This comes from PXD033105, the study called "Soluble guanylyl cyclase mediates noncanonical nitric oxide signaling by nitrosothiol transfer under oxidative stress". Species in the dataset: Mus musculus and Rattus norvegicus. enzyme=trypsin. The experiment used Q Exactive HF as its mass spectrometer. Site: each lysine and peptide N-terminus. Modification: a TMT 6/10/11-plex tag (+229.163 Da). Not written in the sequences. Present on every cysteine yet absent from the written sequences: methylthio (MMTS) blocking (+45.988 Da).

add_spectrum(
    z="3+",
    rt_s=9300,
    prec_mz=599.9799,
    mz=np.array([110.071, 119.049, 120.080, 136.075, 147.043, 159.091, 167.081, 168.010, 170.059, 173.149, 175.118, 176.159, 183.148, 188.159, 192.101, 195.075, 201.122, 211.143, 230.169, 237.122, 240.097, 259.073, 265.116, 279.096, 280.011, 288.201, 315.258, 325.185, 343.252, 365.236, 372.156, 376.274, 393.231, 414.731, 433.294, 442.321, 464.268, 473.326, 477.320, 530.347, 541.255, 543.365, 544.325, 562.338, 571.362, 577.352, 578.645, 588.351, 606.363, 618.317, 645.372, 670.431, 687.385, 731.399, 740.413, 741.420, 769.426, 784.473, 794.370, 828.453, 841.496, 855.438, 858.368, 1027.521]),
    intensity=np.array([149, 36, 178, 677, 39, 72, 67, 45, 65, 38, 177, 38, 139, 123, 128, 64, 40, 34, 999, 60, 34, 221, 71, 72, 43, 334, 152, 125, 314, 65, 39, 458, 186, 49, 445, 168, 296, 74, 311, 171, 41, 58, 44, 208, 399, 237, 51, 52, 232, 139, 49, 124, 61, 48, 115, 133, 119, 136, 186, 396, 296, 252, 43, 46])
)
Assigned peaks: y1 +K 376.274; y2 +G 433.294; y3 +E 562.338; y5 +CM(+15.99) 858.368; b1 +I 343.252; b2 +V 442.321; b3 +E 571.362; b4 +V 670.431; b5 +N 784.473; b6 +G 841.496; y3-H2O 544.325; y4-CH4SO 645.372; y5-CH4SO 794.370; a1 315.258; a3 543.365; precursor-CH4SO(3+) 578.645; tag ion 230.169
Hits:
  IVEVNGVCM(+15.99)EGK | 0.99
Elemental formula: C70[13C]8H134N16[15N]2O23S3; Calculated monoisotopic mass: 1796.9240 Da; Matched intensity: 40%; Neutral mass: 1796.918 Da; Order not fixed by the main ion series: C8-M9